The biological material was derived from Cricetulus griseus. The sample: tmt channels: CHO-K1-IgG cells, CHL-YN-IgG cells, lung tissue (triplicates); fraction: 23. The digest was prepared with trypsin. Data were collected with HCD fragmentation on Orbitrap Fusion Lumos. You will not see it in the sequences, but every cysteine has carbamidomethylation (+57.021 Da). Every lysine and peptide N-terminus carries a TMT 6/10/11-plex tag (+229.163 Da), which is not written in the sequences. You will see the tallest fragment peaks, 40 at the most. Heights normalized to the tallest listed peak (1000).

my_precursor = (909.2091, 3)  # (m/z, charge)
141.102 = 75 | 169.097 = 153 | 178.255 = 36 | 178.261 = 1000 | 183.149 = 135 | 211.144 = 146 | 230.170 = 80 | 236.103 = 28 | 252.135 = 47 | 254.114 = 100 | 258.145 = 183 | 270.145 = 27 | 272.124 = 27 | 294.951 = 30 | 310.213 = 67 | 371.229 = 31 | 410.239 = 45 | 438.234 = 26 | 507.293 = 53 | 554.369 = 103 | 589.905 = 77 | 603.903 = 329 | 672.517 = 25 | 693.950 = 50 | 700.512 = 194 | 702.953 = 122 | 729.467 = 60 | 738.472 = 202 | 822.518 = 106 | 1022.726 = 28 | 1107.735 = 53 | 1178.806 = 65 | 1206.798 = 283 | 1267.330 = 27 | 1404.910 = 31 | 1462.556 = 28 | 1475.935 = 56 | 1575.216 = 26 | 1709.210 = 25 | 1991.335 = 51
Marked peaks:
y3 +PAA 258.145
y4 +L 371.229
b2 +LK 700.512
b7 1107.735
b7^2+ 554.369
b8 +V 1206.798
b8^2+ 603.903
b10 +PT 1404.910
b10^2+ 702.953
b11 +A 1475.935
b11^2+ 738.472
b13^2+ +PA 822.518
b10-H2O^2+ 693.950
b11-H2O^2+ 729.467
a2 672.517
a8 1178.806
int(AP-CO) 141.102
int(AP) 169.097
int(PL-CO) 183.149
int(PL) 211.144
int(PPG) 252.135
int(PSS-H2O) 254.114
int(PTA) 270.145
int(PSS) 272.124
int(PLV) 310.213
int(PGVGV) 410.239
int(PTAPA) 438.234
int(PPGVGV) 507.293
whole tag 230.170
Rank 1: LKPPGVGVPTAPAPSSMPLVLPAA
Posterior probability: 90%
Modifications: only the fixed ones
Formula: C121[13C]8H215N27[15N]2O32S
Monoisotopic mass: 2724.6018 Da
Bond coverage: 8 of 23
Neutral mass: 2724.605 Da
Cleavage: one end was not made by the enzyme
Residues the ladder does not order: L1-K2, P3-G7, P9-T10, P12-A13, P14-V20, P22-A24